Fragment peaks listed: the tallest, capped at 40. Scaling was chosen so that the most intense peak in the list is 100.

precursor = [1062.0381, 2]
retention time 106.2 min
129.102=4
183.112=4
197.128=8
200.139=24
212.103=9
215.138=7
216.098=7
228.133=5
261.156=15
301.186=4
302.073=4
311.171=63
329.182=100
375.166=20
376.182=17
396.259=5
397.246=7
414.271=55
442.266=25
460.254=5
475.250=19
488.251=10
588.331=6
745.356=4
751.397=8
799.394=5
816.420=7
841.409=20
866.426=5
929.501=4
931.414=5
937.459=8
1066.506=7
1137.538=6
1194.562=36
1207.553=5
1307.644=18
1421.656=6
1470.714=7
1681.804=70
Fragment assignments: [(261.156, "y2"), (376.182, "y3"), (475.250, "y4"), (588.331, "y5"), (751.397, "y6"), (866.426, "y7"), (937.459, "y8"), (1066.506, "y9"), (1137.538, "y10"), (1194.562, "y11"), (1307.644, "y12"), (1470.714, "y13"), (1681.804, "y15"), (841.409, "y15(2+)"), (215.138, "b2"), (329.182, "b3"), (442.266, "b4"), (816.420, "b7"), (929.501, "b8"), (129.102, "y1-H2O"), (197.128, "b2-H2O"), (311.171, "b3-H2O"), (799.394, "b7-NH3"), (301.186, "a3"), (414.271, "a4"), (200.139, "internal-NI-CO"), (212.103, "internal-PN"), (216.098, "internal-TN"), (228.133, "internal-NI"), (375.166, "internal-PNY"), (488.251, "internal-IPNY")]
Sequences that fit: {"LTNIPNYLGAEADYIVDNK": "confident"}
Elemental formula: C95H147N23O32; Theoretical neutral mass: 2122.0582 Da; Precursor error: +1.6 ppm; Backbone bonds with an ion: 15 of 18; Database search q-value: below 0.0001; Source protein: Aminopeptidase (BSQ49_02195, A0A3Q8CCB8); Location: 79-97

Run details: Recorded for this sample: organism: Liquorilactobacillus hordei; strain: TMW 1.1822; material: whole culture cells; treatment: none (single culture); time: 10 hour; medium: water kefir medium. The proteins were cleaved with trypsin. Spectra were acquired by HCD fragmentation; the instrument was Q Exactive HF.